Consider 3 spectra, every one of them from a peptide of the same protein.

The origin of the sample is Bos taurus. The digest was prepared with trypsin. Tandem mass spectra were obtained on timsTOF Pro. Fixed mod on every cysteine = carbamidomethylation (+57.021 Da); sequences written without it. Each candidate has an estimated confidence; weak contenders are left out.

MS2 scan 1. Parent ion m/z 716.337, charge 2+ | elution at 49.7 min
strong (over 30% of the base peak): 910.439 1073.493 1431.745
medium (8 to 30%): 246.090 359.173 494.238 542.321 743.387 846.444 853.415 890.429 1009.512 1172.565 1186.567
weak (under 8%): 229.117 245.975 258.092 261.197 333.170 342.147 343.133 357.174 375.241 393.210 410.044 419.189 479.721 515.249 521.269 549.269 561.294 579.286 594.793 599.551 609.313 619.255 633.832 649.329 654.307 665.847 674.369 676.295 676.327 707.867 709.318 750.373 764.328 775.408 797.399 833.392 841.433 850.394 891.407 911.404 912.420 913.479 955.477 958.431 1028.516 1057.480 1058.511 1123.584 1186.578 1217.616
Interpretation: MNIYGGFQQM(ox)VK (confidence 0.99)
Assignments: 393.210 -> y3 +M(ox)VK, 521.269 -> y4 +Q, 649.329 -> y5 +Q, 853.415 -> y7 +GF, 910.439 -> y8 +G, 1073.493 -> y9 +Y, 1186.578 -> y10 +I, 246.090 -> b2 +MN, 359.173 -> b3 +I, 911.404 -> b8, 846.444 -> y8-CH4SO, 342.147 -> b3-NH3, 619.255 -> b6-NH3

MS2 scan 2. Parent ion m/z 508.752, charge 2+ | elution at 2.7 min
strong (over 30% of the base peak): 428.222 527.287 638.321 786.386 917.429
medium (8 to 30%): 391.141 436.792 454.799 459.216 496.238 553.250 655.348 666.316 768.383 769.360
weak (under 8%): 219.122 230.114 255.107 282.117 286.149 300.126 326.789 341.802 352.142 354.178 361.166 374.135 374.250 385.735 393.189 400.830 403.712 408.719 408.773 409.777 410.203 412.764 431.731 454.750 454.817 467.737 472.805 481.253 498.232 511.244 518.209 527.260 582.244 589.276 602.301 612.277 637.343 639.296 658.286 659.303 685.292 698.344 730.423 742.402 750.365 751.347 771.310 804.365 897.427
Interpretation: VMMQVHGSK (confidence 0.99)
Assignments: 428.222 -> y4, 527.287 -> y5 +V, 655.348 -> y6 +Q, 786.386 -> y7 +M, 917.429 -> y8 +M, 459.216 -> y8++, 589.276 -> b5, 637.343 -> y6-H2O, 638.321 -> y6-NH3, 768.383 -> y7-H2O, 769.360 -> y7-NH3, 282.117 -> internal HGS, 391.141 -> internal MMQ

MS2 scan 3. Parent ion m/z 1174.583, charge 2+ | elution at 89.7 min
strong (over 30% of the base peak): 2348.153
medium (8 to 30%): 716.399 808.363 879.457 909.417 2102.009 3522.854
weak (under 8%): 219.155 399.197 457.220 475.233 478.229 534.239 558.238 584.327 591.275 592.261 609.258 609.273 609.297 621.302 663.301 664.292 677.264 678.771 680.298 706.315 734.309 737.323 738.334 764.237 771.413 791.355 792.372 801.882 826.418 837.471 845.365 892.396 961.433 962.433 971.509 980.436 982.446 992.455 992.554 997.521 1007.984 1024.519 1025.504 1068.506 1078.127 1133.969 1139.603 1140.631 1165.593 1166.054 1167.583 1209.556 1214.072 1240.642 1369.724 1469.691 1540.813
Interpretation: FVSGSMAGATAQTFIYPMEVLK (confidence 0.99)
Assignments: 716.399 -> y6, 879.457 -> y7 +Y, 992.554 -> y8 +I, 1139.603 -> y9 +F, 1240.642 -> y10 +T, 1540.813 -> y13 +TAQ, 1007.984 -> y19++, 2102.009 -> y20 +S, 478.229 -> b5, 609.273 -> b6 +M, 680.298 -> b7 +A, 737.323 -> b8 +G, 808.363 -> b9 +A, 909.417 -> b10 +T, 980.436 -> b11 +A, 1209.556 -> b13 +QT, 1469.691 -> b15 +FI, 826.418 -> y15-NH3++, 962.433 -> b11-H2O, 1165.593 -> precursor-H2O++, 1166.054 -> precursor-NH3++, 2348.153 -> precursor

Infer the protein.
Mitochondrial adenyl nucleotide antiporter SLC25A24 (SLC25A24, A5PJZ1).

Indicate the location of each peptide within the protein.
VMMQVHGSK (220-228), MNIYGGFQQMVK (232-243), FVSGSMAGATAQTFIYPMEVLK (292-313).

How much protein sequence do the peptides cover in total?
9% coverage, from 43 of 477 residues.